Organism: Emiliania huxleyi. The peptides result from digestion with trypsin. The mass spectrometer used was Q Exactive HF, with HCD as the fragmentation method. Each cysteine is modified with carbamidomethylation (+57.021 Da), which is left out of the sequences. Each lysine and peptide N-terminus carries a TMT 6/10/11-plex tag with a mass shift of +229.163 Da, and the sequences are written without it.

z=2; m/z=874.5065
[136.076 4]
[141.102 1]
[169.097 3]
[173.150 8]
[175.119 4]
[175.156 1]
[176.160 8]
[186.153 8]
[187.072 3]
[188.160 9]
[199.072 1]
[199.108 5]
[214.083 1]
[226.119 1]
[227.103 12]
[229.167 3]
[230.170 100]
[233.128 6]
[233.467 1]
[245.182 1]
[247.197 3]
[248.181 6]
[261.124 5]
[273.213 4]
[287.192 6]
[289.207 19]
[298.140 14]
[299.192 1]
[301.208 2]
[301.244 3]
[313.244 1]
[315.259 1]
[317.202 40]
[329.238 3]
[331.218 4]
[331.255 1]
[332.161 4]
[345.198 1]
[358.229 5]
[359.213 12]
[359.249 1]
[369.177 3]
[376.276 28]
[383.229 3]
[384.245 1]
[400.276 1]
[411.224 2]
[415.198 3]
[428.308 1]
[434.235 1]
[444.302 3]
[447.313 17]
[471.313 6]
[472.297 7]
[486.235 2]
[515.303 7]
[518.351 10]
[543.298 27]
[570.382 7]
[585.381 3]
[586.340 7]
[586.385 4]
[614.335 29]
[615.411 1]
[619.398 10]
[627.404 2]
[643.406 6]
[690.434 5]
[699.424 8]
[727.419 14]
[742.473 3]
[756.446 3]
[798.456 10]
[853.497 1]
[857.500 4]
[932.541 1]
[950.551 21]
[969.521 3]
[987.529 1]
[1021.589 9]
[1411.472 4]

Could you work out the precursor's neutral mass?
It comes to 1746.998 Da, via (m/z − 1.00728) × 2.

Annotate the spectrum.
y1 (376.276) | y2 (447.313) | y3 (518.351) | y4 (619.398) | y5 (690.434) | y6 (853.497) | y7 (950.551) | y8 (1021.589) | b1 (317.202) | b3 (543.298) | b4 (614.335) | b5 (727.419) | b6 (798.456) | y1-NH3 (359.249) | y7-H2O (932.541) | a1 (289.207) | a3 (515.303) | a4 (586.340) | a5 (699.424) | internal-AP-CO (141.102) | internal-AP (169.097) | internal-PE-CO (199.108) | internal-PE (227.103) | internal-PY-CO (233.128) | internal-PY (261.124) | internal-PEA (298.140) | internal-APY (332.161) | internal-PEAI (411.224) | imm Y (136.076) | tag ion (230.170)

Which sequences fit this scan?
SPEAIAPYATAAK (0.99)

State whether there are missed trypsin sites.
No site was missed.

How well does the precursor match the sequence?
We calculate m/z 874.5034, so the error is +3.6 ppm.